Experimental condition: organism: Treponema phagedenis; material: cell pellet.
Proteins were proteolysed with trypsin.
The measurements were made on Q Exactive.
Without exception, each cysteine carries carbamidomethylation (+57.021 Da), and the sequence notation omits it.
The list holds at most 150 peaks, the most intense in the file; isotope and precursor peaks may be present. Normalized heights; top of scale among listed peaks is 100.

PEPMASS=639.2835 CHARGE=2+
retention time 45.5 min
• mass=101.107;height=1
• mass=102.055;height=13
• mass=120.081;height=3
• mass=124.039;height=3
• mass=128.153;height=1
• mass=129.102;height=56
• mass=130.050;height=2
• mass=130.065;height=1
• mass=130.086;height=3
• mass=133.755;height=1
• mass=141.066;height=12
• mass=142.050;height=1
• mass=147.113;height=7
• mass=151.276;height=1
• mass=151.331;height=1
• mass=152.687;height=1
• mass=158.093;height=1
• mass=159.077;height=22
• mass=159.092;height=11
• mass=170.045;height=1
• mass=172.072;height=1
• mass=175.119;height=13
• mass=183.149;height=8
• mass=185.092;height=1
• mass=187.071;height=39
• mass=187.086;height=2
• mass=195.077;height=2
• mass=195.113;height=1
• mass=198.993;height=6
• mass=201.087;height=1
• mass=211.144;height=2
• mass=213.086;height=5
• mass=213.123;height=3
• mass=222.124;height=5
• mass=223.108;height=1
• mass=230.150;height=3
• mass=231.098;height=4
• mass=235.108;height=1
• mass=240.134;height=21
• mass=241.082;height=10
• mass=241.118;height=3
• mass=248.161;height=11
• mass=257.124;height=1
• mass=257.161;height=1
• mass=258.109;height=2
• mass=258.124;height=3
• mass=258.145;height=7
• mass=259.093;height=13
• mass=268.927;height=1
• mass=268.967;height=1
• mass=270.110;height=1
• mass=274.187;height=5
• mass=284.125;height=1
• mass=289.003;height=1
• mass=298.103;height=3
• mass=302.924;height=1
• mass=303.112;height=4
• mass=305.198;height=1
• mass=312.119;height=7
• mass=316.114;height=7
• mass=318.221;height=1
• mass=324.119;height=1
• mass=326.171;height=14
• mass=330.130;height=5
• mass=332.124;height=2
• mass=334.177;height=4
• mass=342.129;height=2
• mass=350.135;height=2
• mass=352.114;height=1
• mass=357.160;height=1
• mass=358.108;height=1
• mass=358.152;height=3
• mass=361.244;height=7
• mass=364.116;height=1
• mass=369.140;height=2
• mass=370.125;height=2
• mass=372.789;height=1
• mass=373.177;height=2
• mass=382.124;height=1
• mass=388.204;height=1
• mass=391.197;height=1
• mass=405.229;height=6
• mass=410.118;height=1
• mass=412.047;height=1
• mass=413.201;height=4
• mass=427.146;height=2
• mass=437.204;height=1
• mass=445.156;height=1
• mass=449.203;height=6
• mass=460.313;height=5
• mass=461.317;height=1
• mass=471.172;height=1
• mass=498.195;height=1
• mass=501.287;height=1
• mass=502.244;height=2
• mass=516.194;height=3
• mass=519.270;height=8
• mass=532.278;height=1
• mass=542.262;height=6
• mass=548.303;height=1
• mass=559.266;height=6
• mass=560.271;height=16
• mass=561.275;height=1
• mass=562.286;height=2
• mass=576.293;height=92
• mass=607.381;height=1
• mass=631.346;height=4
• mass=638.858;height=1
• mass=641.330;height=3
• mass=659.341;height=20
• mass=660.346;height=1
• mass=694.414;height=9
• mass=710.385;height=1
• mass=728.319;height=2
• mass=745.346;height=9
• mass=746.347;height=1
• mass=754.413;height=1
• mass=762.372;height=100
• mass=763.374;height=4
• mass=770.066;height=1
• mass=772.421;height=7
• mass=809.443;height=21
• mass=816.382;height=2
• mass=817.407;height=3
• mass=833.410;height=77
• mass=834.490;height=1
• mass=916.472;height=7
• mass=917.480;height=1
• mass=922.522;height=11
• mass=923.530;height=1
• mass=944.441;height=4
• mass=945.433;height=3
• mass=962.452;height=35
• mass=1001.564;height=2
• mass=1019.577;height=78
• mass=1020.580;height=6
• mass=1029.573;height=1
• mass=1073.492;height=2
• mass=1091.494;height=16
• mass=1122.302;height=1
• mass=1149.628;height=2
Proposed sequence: GEEEAWGNMVR
Certainty: secure, 99%
Monoisotopic mass: 1276.5506 Da; Matched intensity: 54%; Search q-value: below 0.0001; Measured neutral mass: 1276.552 Da
Peaks accounted for: y1+ 175.119, y2+ 274.187, y3+ 405.229, y4+ 519.270, y5+ 576.293, y6+ 762.372, y7+ 833.410, y8+ 962.452, y9+ 1091.494, b2+ 187.071, b3+ 316.114, b4+ 445.156, b5+ 516.194, y1-NH3+ 158.093, y2-NH3+ 257.161, y3-NH3+ 388.204, y4-NH3+ 502.244, y5-NH3+ 559.266, y6-NH3+ 745.346, y6-NH3++ 373.177, y7-NH3+ 816.382, y8-H2O+ 944.441, y9-H2O+ 1073.492, b3-H2O+ 298.103, b4-H2O+ 427.146, a2+ 159.077, int GN 172.072, int EA 201.087, int EE-CO 231.098, int EE-H2O 241.082, int AW 258.124, int EE 259.093, int GNM 303.112, int EEA-H2O 312.119, int EEA 330.130, int WGN 358.152, E immonium 102.055, W immonium 159.092, y6-NH3+ M+1 746.347, y6+ M+1 763.374
Apparently also in the isolation window: KEPLDSFVITK/2 at m/z 638.86, with y1+ 147.113, y2+ 248.161, b2+ 258.145, y3+ 361.244, y4+ 460.313, y5+ 607.381, y6+ 694.414, y7+ 809.443, b7+ 817.407, b8+ 916.472, y8+ 922.522, y9+ 1019.577